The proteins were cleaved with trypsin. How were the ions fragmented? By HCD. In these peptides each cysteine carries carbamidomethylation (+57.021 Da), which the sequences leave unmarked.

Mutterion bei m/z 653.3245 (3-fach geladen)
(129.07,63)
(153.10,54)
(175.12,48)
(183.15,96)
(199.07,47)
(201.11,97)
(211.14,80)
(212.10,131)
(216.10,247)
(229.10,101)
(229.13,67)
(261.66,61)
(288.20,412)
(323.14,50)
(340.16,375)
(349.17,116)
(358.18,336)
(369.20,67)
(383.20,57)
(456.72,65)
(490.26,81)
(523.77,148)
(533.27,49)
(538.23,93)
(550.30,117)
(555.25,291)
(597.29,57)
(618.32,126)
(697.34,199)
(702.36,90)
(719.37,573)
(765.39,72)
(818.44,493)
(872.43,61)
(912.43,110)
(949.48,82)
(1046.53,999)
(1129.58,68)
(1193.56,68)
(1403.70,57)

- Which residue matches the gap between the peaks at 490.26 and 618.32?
  Gap: 128.06 | Match: glutamine (Q) | Residue mass: 128.06

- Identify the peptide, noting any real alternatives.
  TNPNQPIM(+15.99)PMVTQSDLR
Confidence: 0.99
Runners-up: none

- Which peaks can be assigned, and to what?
  175.12: y1+
183.15: int(PI-CO)
199.07: b2-NH3+
201.11: int(PM-CO)
211.14: int(PI)
212.10: int(NP)
216.10: b2+
229.10: int(PM)
288.20: y2+
340.16: int(PNQ)
358.18: int(PIM(+15.99))
490.26: y4+
523.77: y9++
538.23: b5-NH3+
550.30: int(PNQPI)
555.25: b5+
597.29: y10++
618.32: y5+
697.34: int(PNQPIM(+15.99))
702.36: y12++
719.37: y6+
765.39: b7+
818.44: y7+
912.43: b8+
949.48: y8+
1046.53: y9+
1129.58: y10-CH4SO+
1193.56: y10+
1403.70: y12+